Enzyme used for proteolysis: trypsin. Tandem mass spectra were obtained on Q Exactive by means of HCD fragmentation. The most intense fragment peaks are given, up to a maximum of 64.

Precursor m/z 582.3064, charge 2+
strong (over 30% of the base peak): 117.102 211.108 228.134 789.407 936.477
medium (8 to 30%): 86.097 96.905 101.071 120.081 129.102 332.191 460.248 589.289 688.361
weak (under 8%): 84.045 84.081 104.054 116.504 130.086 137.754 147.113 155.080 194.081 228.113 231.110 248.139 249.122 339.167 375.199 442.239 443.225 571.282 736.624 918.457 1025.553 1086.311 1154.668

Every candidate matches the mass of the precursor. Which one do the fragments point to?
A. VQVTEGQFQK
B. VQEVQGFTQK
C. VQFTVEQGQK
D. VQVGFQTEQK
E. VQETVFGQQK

C: VQFTVEQGQK.

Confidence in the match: very strong
Ions assigned:
- y(1) +K, 147.11
- y(3) +GQ, 332.19
- y(4) +Q, 460.25
- y(5) +E, 589.29
- y(6) +V, 688.36
- y(7) +T, 789.41
- y(8) +F, 936.48
- b(2) +VQ, 228.13
- b(3) +F, 375.20
- y(1)-18, 129.10
- y(1)-17, 130.09
- y(4)-18, 442.24
- y(4)-17, 443.23
- y(5)-18, 571.28
- y(8)-18, 918.46
- b(2)-17, 211.11
- int(FT-18), 231.11
- int(FT), 249.12
- imm. E-18, 84.05
- imm. K-17, 84.08
- imm. Q, 101.07
- imm. F, 120.08